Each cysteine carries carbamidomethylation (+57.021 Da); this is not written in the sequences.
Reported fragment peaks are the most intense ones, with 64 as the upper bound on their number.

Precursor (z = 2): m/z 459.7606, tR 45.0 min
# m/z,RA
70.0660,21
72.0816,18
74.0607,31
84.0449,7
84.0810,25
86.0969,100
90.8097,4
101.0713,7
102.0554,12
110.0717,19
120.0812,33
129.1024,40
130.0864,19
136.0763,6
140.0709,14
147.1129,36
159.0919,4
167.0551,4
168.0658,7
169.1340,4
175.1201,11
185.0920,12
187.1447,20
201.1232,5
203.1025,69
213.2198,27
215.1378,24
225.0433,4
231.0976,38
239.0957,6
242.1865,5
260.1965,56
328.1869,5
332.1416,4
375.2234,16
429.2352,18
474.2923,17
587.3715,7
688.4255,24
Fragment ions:
  147.1129 y1
  260.1965 y2
  375.2234 y3
  474.2923 y4
  587.3715 y5
  688.4255 y6
  231.0976 b2
  332.1416 b3
  129.1024 y1-H2O
  130.0864 y1-NH3
  242.1865 y2-H2O
  74.0607 a1
  203.1025 a2
  187.1447 internal TI-CO
  215.1378 internal TI
  328.1869 internal IVD
  429.2352 internal TIVD
  72.0816 V immonium
  84.0449 E-H2O immonium
  84.0810 K-NH3 immonium
  86.0969 L/I immonium
  102.0554 E immonium
Best match: TETIVDIK [near certain, 99%]
Modifications: none
Calculated monoisotopic mass: 917.5070 Da
Cleavages seen: 6 of 7
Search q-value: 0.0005
Taxon: Dreissena polymorpha
Measured neutral mass: 917.507 Da
Residues whose order the peaks leave open: T1-E2

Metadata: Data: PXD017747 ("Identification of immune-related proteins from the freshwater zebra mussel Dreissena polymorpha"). The sample comes from Dreissena polymorpha. The proteins underwent trypsin digestion. The mass spectrometer was Q Exactive HF.